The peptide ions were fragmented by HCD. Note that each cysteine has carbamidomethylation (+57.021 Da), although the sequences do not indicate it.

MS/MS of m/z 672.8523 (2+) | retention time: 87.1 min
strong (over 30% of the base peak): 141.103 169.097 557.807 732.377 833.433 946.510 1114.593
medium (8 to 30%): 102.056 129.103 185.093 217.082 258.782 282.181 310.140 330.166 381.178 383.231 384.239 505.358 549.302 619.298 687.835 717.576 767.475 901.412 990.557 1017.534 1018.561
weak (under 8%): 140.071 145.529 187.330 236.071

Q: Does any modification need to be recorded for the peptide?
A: No modification to report.

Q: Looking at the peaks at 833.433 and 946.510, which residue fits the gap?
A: The spacing of 113.077 matches leucine or isoleucine (L/I), whose residue mass is 113.084.

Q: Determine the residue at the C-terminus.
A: Glycine [G].

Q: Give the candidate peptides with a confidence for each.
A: ETPALTINRLCG (confidence 0.99)

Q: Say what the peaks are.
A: 236.071 y(2) | 619.298 y(5) | 732.377 y(6) | 833.433 y(7) | 946.510 y(8) | 1017.534 y(9) | 1114.593 y(10) | 557.807 y(10)^2 | 549.302 y(10)-NH3^2 | 310.140 b(3)-H2O | 381.178 b(4)-H2O | 102.056 a(1) | 141.103 int(PA-CO) | 169.097 int(PA) | 282.181 int(PAL) | 383.231 int(TPAL)

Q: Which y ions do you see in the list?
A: y2, y5, y6, y7, y8, y9 and y10.

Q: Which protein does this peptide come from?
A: 3-ketoacyl-CoA thiolase, mitochondrial (ACAA2, P42765), residues 82 to 93.